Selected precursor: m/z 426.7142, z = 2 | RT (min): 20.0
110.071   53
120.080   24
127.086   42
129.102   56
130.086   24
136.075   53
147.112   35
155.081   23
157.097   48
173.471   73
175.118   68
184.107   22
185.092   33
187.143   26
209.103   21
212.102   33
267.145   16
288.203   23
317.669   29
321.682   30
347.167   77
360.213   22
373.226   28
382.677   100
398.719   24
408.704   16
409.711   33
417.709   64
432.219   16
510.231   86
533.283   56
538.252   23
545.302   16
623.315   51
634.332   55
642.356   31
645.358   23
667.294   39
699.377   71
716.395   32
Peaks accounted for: 136.075: imm Y, 175.118: y1, 212.102: b2-H2O, 347.167: y3, 417.709: precursor-H2O(2+), 510.231: y4, 623.315: y5
Call: QTLYGDR (0.95)
PTMs: none | Molecular formula: C36H57N11O13 | Intensity explained: 27% | Order taken from the database: Q1-T2, G5-D6

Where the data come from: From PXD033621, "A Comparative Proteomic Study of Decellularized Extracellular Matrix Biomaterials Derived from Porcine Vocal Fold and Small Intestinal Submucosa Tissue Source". The sample derives from Sus scrofa. Proteins were subjected to digestion with trypsin. Recorded on Orbitrap Fusion.